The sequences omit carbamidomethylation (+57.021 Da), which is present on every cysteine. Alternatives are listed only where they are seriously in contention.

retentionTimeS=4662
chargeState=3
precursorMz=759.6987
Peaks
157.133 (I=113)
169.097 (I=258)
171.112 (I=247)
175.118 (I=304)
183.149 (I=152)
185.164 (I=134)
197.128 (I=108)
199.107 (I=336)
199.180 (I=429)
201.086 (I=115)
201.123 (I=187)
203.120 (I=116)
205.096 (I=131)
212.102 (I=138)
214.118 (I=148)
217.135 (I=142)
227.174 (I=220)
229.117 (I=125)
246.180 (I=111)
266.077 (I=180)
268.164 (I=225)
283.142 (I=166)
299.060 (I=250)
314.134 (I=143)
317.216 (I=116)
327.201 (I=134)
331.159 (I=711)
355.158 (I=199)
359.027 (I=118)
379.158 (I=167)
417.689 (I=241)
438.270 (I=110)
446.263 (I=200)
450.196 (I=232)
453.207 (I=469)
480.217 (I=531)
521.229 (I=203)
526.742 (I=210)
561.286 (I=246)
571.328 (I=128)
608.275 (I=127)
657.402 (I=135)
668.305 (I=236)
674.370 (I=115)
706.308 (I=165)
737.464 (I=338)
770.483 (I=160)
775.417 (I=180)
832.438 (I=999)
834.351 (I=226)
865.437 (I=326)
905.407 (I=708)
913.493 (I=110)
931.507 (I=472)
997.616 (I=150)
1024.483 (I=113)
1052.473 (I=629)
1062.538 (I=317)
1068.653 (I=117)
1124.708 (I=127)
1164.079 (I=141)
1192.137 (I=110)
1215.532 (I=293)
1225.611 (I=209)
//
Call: HDNLPEQAFYMVGTIDEAVK (confident, 99%)
Elemental formula: C101H153N25O33S | Calculated monoisotopic mass: 2276.0783 Da | Matched intensity: 50% | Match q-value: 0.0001 | Order not shown by the fragments: H1-L4, P5-E6, V19-K20
Labelled peaks: y8 (832.438), b8 (905.407), b9 (1052.473), b4 (480.217), y9 (931.507), b8++ (453.207), y10 (1062.538), b10 (1215.532), internal AV (171.112), y5 (561.286), b7++ (417.689), b9++ (526.742), y11 (1225.611), y4 (446.263), internal PEQ (355.158), internal ID-CO (201.123), y7 (775.417), b6 (706.308), b10++ (608.275), internal ID (229.117), y3 (317.216), internal EA (201.086), y6 (674.370), a9 (1024.483), y2 (246.180), y9-H2O (913.493)

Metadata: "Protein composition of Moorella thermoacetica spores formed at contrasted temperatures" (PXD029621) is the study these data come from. Sample: Moorella thermoacetica ATCC 39073. The protease here was trypsin. These are HCD spectra acquired on Exactive Plus.